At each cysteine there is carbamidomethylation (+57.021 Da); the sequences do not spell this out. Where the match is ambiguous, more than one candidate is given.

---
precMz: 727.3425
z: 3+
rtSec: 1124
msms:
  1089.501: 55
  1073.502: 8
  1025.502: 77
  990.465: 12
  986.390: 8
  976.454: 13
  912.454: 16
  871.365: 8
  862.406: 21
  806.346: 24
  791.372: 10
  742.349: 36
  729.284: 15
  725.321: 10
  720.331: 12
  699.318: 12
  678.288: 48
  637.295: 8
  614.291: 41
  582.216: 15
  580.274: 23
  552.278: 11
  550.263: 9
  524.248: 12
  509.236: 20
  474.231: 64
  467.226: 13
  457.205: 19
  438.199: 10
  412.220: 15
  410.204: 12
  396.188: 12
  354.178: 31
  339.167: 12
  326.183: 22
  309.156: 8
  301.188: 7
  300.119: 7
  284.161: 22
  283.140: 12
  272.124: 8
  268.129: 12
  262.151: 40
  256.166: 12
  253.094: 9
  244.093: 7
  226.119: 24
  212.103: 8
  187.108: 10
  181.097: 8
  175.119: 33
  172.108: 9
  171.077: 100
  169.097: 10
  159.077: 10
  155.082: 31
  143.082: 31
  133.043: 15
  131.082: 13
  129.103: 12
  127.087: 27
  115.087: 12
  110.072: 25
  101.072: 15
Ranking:
#1 GPAGAP(+15.99)GPP(+15.99)GAAGTP(+15.99)GLQGM(+15.99)P(+15.99)GER | 0.55
#2 GPAGAP(+15.99)GP(+15.99)PGAAGTP(+15.99)GLQGM(+15.99)P(+15.99)GER | 0.20
The site of the modification is ambiguous.
Neutral mass: 2179.006 Da
Fragment matches (first sequence): 101.07 (immonium Q), 127.09 (a2), 155.08 (b2), 175.12 (y1), 181.10 (y3(2+)), 226.12 (b3), 268.13 (P(+15.99)GP internal), 272.12 (GTP(+15.99) internal), 283.14 (b4), 284.16 (P(+15.99)GL internal), 300.12 (P(+15.99)GE internal), 326.18 (a5), 339.17 (AP(+15.99)GP internal), 354.18 (b5), 410.20 (PAGAP(+15.99) internal), 412.22 (P(+15.99)GLQ internal), 438.20 (P(+15.99)GPP(+15.99)G internal), 457.21 (y4-NH3), 467.23 (b6), 474.23 (y4), 509.24 (P(+15.99)GPP(+15.99)GA internal), 524.25 (b7), 614.29 (y6-CH4SO), 678.29 (y6), 742.35 (y7-CH4SO), 791.37 (b10), 806.35 (y7), 862.41 (b11), 912.45 (y9-CH4SO), 976.45 (y9), 990.47 (b13), 1025.50 (y10-CH4SO), 1073.50 (b14-H2O), 1089.50 (y10)

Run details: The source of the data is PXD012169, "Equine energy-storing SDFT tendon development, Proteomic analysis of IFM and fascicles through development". Sample organism: Equus caballus. Sample conditions: material: superficial digital flexor tendon fascicles; time: 1-2 years. The digesting enzyme was trypsin. The data come from Q Exactive.